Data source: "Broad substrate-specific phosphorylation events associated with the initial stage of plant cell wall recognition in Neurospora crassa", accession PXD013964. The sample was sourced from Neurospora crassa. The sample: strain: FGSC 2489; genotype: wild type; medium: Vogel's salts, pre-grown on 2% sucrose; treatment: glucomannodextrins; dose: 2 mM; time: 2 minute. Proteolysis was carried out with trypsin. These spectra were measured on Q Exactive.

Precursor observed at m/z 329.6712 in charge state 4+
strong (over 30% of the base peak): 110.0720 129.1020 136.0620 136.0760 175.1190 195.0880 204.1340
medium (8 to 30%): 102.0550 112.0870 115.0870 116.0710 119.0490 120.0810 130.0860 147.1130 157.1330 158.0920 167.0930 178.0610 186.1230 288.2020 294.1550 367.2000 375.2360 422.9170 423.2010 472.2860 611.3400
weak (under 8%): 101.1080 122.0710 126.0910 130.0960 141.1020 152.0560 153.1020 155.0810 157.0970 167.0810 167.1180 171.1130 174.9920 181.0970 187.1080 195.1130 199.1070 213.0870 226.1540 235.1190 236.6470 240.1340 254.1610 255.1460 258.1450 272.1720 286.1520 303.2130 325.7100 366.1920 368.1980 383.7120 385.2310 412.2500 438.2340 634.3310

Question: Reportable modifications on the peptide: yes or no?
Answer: No, there is none to report.

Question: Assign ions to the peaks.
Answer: 147.1130 is y1 +K | 204.1340 is y2 +G | 367.2000 is y3 +Y | 438.2340 is y4 +A | 195.0880 is b2 +GH | 294.1550 is b3 +V | 423.2010 is b4 +E | 129.1020 is y1-H2O | 130.0860 is y1-NH3 | 186.1230 is y2-H2O | 187.1080 is y2-NH3 | 366.1920 is b7-H2O²⁺ | 167.0930 is a2 | 171.1130 is internal PT-CO | 181.0970 is internal PT-H2O | 199.1070 is internal PT | 226.1540 is internal KP | 240.1340 is internal EK-H2O | 258.1450 is internal EK | 101.1080 is imm K | 102.0550 is imm E | 110.0720 is imm H | 136.0760 is imm Y

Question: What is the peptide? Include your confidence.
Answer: GHVEKPTEAYGK
Certainty: 99%
Other contenders: none

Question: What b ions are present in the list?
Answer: b2, b3 and b4.

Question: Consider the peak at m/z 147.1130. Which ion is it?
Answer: m/z 147.1130 is assigned as y1, that is, the last residue (K), charge 1+.

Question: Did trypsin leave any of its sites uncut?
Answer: Missed sites: 0.

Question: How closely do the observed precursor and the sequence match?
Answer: Error -0.8 ppm vs. calculated m/z 329.6715.